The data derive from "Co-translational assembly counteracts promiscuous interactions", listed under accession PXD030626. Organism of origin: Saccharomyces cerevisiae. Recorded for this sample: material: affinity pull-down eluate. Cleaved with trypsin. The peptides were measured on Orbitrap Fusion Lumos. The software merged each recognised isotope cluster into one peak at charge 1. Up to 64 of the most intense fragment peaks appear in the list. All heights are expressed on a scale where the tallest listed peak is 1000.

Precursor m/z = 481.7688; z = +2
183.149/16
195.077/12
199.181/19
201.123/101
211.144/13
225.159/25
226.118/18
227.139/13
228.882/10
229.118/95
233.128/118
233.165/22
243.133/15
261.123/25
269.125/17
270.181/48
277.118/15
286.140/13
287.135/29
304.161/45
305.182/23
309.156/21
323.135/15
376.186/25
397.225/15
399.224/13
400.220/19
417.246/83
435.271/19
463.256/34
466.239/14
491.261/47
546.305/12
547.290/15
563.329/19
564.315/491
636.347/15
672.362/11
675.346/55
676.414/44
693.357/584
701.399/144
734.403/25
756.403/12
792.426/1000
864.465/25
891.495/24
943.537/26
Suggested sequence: AVVEFIER
Confidence: secure, 99%
Monoisotopic mass: 961.5233 Da | Explained intensity: 76% | Bond coverage: 6 of 7 | From protein: Acetyl-CoA carboxylase, mitochondrial (HFA1, P32874) | Order taken from the database: E7-R8
Fragment assignments: 792.426: y_6+, 693.357: y_5+, 564.315: y_4+, 201.123: int VE-CO, 229.118: int VE, 417.246: y_3+, 675.346: y_5-H2O+, 270.181: b_3+, 304.161: y_2+, 287.135: y_2-NH3+, 376.186: int VEF, 891.495: y_7+, 400.220: y_3-NH3+, 277.118: int EF, 243.133: int IE, 547.290: y_4-NH3+, 399.224: b_4+, 546.305: y_4-H2O+